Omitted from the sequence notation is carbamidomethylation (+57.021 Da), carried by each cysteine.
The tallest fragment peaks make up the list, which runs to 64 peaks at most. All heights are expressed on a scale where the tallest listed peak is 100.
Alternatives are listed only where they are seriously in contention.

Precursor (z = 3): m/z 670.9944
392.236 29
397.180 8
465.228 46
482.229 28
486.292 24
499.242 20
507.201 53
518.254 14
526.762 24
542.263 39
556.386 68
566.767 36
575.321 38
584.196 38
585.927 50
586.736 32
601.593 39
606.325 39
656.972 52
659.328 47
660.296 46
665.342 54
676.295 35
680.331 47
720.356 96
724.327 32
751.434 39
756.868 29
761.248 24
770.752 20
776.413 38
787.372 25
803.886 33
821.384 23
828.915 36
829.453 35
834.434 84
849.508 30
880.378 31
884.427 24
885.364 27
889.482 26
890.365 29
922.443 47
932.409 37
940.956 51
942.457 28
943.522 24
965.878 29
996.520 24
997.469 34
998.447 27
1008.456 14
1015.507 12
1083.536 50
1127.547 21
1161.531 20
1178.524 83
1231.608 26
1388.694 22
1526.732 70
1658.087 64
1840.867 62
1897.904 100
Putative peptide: LGTDVHGTFSYLDDVPFK
Confidence: 0.90
Cleavages seen: 7 of 17 | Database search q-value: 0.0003 | Species: Mus musculus | Measured neutral mass: 2009.961 Da | Order taken from the database: T3-H6, T8-F9, Y11-L12, D13-K18
Annotated peaks: 499.242 is b10-18(2+), 542.263 is y9(2+), 680.331 is b7, 720.356 is y6, 803.886 is y14-18(2+), 940.956 is y17-17(2+), 996.520 is y8, 997.469 is b10-18, 1083.536 is y9, 1388.694 is y12, 1840.867 is y16, 1897.904 is y17

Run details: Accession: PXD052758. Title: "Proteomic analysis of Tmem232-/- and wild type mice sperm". The sample material stems from Mus musculus. Sample details: material: sperm from caudal epididymis; time: 8 weeks old; multiplexed genotypes: Tmem232 knockout and wild type. Digestion was done with trypsin. Data acquired on timsTOF Pro. Charge deconvolution was applied to those fragments whose charge was readable.